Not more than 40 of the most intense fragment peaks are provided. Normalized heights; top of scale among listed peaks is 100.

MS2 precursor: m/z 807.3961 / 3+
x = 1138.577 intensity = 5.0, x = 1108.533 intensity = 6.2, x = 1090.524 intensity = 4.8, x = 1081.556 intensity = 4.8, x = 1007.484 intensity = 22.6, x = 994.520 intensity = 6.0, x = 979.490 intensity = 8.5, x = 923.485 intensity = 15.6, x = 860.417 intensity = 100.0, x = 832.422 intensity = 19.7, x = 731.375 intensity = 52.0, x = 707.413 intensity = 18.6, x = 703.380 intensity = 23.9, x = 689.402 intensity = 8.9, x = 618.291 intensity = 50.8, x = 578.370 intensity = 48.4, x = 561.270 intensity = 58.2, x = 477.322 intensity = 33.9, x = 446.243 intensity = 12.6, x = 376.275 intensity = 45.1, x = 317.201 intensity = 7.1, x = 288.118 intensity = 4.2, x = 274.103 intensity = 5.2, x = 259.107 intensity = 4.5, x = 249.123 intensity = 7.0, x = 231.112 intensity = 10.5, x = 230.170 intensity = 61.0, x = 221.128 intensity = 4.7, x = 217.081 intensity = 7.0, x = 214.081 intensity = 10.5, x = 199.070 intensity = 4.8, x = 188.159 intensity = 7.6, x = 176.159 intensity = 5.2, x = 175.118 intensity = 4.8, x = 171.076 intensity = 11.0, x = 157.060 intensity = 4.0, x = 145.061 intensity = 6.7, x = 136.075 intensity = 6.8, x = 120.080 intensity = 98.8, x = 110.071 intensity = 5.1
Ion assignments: Imm-F at 120.080 | SG internal at 145.061 | N(deam)T-H2O internal at 199.070 | N(deam)T internal at 217.081 | FT-CO internal at 221.128 | whole tag at 230.170 | FT-H2O internal at 231.112 | FT internal at 249.123 | SAN(deam) internal at 274.103 | AN(deam)T internal at 288.118 | b(1) at 317.201 | y(1) at 376.275 | b(2) at 446.243 | y(2) at 477.322 | b(3) at 561.270 | y(3) at 578.370 | b(4) at 618.291 | y(4)-H2O at 689.402 | a(5) at 703.380 | y(4) at 707.413 | b(5) at 731.375 | a(6) at 832.422 | b(6) at 860.417 | y(6) at 923.485 | a(7) at 979.490 | y(7) at 994.520 | b(7) at 1007.484 | y(8) at 1081.556 | b(8)-H2O at 1090.524 | b(8) at 1108.533 | y(9) at 1138.577
Interpretation: (tmt)-SEN(deam)GLEFTSSGSAN(deam)TETTK(tmt) (99%)
PTMs: a TMT 6/10/11-plex tag on the N-terminus, deamidation on N3, deamidation on N14 and a TMT 6/10/11-plex tag on K19
Elemental formula: C95[13C]8H164N22[15N]2O42
Calculated monoisotopic mass: 2419.1644 Da
Precursor mass error: +0.9 ppm
Explained intensity: 93%
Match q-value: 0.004
Protein match: Non-selective voltage-gated ion channel VDAC1 (VDAC1, P21796)
Position in protein: 35-53
Species: Homo sapiens
Precursor neutral mass: 2419.166 Da
Order not shown by the fragments: N14-T15

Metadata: Sample origin: Homo sapiens. Experimental condition: strain: KKU-100; material: biliary tract cancer cells; extract: whole proteome. Protease: trypsin. The instrument used was Q Exactive.